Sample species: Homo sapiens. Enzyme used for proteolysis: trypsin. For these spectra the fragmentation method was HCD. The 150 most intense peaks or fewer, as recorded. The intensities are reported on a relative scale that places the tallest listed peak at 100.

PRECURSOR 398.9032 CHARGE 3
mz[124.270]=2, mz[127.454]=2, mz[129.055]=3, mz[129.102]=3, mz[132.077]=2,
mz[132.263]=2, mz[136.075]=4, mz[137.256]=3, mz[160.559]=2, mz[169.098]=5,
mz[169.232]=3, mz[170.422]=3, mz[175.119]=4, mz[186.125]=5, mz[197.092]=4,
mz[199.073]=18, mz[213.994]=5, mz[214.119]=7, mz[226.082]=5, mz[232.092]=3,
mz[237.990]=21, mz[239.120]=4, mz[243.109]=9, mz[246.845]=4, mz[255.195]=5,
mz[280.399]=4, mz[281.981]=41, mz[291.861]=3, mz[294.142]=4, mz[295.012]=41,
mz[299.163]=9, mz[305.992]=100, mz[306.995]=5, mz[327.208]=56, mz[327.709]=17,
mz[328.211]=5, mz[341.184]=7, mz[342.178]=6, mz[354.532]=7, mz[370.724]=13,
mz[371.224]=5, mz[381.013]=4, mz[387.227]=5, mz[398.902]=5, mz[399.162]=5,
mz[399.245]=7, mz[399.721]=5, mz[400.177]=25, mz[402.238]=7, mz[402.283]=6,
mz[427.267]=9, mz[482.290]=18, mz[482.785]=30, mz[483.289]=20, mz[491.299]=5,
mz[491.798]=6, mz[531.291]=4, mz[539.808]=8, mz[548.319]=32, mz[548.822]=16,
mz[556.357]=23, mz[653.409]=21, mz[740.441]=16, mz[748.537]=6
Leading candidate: VNQLSPPGKVR, very high
Mods: none
Elemental formula: C52H91N17O15
Error: -0.2 ppm
Matched intensity: 46%
Backbone bonds with an ion: 8 of 10
Source protein: BMP/retinoic acid-inducible neural-specific protein 2 (BRINP2, Q9C0B6)
Location: 727-737
Measured neutral mass: 1193.688 Da
Marked peaks: 175.119 y1 | 186.125 a2 | 197.092 b2-NH3 | 214.119 b2 | 243.109 internal-NQ | 327.208 y6^2+ | 327.709 y6^2+ 13C | 328.211 y6^2+ 13C2 | 342.178 b3 | 370.724 y7^2+ | 371.224 y7^2+ 13C | 398.902 prec^3+ | 402.283 y3 | 427.267 y8^2+ | 482.290 y9-H2O^2+ | 482.785 y9-NH3^2+ | 483.289 y9-NH3^2+ 13C | 491.299 y9^2+ | 539.808 y10-NH3^2+ | 548.319 y10^2+ | 548.822 y10^2+ 13C | 556.357 y5 | 653.409 y6 | 740.441 y7